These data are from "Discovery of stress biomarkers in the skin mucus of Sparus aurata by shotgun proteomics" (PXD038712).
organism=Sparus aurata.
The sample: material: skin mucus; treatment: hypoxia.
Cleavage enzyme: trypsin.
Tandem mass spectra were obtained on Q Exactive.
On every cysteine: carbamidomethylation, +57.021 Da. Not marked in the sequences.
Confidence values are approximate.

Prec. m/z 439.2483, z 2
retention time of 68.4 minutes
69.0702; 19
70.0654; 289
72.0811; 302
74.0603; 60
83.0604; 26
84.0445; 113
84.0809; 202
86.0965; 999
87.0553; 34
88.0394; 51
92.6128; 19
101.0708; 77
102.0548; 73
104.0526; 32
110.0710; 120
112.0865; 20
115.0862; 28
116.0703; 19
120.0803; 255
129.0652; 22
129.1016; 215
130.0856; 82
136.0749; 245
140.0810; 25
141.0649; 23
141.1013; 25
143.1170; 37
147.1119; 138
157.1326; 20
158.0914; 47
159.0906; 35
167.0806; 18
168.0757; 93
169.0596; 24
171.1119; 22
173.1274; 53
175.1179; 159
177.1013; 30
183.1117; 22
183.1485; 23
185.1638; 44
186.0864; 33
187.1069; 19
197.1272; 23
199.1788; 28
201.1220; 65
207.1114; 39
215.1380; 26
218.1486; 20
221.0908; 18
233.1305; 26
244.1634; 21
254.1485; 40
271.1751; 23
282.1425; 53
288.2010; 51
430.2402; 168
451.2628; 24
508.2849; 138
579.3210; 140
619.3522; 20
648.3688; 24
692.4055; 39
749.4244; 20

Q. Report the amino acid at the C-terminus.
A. Arginine (R)

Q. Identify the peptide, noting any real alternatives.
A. QGLAGYLR
Estimated confidence: 99%

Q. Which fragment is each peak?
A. 84.0445 [Imm-Q-NH3]; 86.0965 [Imm-L/I]; 101.0708 [a1]; 112.0865 [Imm-R-NH3]; 129.0652 [AG internal]; 136.0749 [Imm-Y]; 143.1170 [GL-CO internal]; 158.0914 [a2]; 168.0757 [b2-H2O]; 169.0596 [b2-NH3]; 171.1119 [GL internal]; 175.1179 [y1]; 186.0864 [b2]; 221.0908 [GY internal]; 271.1751 [a3]; 282.1425 [b3-NH3]; 288.2010 [y2]; 430.2402 [prec-H2O 2+]; 451.2628 [y3]; 508.2849 [y4]; 579.3210 [y5]; 692.4055 [y6]; 749.4244 [y7]

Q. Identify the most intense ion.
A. m/z 86.0965 is Imm-L/I: the immonium ion of leucine or isoleucine.